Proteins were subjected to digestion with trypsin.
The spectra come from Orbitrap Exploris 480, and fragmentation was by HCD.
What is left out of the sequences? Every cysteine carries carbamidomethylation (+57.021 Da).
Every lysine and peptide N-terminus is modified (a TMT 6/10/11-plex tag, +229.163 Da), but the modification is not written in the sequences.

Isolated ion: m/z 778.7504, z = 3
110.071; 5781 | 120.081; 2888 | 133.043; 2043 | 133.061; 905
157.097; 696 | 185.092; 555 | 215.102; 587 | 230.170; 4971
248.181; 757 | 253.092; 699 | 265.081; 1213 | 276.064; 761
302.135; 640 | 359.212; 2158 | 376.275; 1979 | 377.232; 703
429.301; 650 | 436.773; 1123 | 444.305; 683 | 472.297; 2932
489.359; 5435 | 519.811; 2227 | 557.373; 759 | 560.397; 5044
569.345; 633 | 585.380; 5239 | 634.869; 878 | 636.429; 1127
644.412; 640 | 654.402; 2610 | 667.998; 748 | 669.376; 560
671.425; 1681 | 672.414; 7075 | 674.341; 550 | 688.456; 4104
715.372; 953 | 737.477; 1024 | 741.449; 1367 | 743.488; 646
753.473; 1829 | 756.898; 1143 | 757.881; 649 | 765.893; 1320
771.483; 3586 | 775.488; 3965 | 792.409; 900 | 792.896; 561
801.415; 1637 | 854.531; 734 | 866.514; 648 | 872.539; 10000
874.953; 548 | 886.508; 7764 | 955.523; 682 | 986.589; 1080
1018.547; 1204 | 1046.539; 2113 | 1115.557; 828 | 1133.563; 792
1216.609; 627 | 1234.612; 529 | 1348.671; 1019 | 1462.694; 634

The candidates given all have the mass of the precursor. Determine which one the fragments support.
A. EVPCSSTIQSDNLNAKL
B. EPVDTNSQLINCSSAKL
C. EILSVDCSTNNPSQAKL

C fits best. How many b and y ions does each candidate match? 4 for A, 3 for B and 18 for C.

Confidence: 0.99
Marked peaks: 489.359 [y2] | 560.397 [y3] | 688.456 [y4] | 775.488 [y5] | 872.539 [y6] | 436.773 [y6 2+] | 986.589 [y7] | 359.212 [b1] | 472.297 [b2] | 585.380 [b3] | 672.414 [b4] | 771.483 [b5] | 886.508 [b6] | 1046.539 [b7] | 1133.563 [b8] | 1234.612 [b9] | 1348.671 [b10] | 1462.694 [b11] | 671.425 [y4-NH3] | 854.531 [y6-H2O] | 654.402 [b4-H2O] | 753.473 [b5-H2O] | 1115.557 [b8-H2O] | 1216.609 [b9-H2O] | 444.305 [a2] | 743.488 [a5] | 1018.547 [a7] | 157.097 [internal-PS-CO] | 185.092 [internal-PS] | 215.102 [internal-VD] | 276.064 [internal-DC] | 302.135 [internal-SVD] | 429.301 [internal-AK] | 741.449 [internal-PSQAK] | 133.043 [imm C(cam)] | 230.170 [whole tag]